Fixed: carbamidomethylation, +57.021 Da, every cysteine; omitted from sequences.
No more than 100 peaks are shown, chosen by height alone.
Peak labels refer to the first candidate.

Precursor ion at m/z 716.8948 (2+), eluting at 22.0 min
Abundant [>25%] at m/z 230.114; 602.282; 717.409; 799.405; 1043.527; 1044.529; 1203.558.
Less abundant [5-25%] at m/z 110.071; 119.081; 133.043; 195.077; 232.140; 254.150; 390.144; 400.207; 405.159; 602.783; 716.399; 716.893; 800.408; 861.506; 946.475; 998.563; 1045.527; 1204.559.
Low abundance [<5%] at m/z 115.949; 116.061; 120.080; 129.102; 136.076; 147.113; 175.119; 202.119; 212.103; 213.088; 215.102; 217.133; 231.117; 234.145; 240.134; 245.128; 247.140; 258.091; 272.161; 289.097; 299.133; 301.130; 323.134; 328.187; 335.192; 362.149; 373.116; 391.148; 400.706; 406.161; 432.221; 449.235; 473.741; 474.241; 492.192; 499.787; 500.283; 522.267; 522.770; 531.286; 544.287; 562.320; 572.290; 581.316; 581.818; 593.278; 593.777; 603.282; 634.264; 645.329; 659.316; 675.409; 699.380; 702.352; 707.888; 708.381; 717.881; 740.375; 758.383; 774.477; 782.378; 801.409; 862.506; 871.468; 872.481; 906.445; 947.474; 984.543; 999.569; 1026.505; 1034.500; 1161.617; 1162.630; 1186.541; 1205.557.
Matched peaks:
* 147.113 = y1
* 234.145 = y2
* 335.192 = y3
* 449.235 = y4
* 562.320 = y5
* 675.409 = y6
* 774.477 = y7
* 861.506 = y8
* 998.563 = y9
* 499.787 = y9 2+
* 1161.617 = y10
* 581.316 = y10 2+
* 272.161 = b3
* 572.290 = b5
* 659.316 = b6
* 758.383 = b7
* 871.468 = b8
* 984.543 = b9
* 129.102 = y1-H2O
* 254.150 = b3-H2O
* 740.375 = b7-H2O
* 544.287 = a5
* 707.888 = precursor-H2O 2+
* 716.893 = precursor 2+
* 110.071 = immonium H
* 136.076 = immonium Y
* 581.818 = y10 2+ 13C
* 862.506 = y8 13C
* 999.569 = y9 13C
* 1162.630 = y10 13C
Best hit: ASIYHSVIINTSK (confidence 99%)
PTMs: none; Elemental formula: C64H105N17O20; Calculated mass: 1431.7722 Da; Cleavages seen: 10 of 12; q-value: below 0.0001; Measured neutral mass: 1431.775 Da; Order not fixed by the main ion series: A1-I3
Further peaks fit a co-eluting peptide: TQCPFPGNVAEGR (2+), giving y1 175.119, b2 230.114, y2 232.140, b3 390.144, y4 432.221, y5 531.286, b5 634.264, y6 645.329, y7 702.352, y8 799.405, y9 946.475, y10 1043.527, y11 1203.558

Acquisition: The sample was obtained from Scophthalmus maximus. The sample: material: liver lipid droplets; time: 48 hours post-injection; treatment: PBS injection (control). Digestion was done with trypsin. For these measurements the instrument was Q Exactive HF and fragmentation was done by HCD.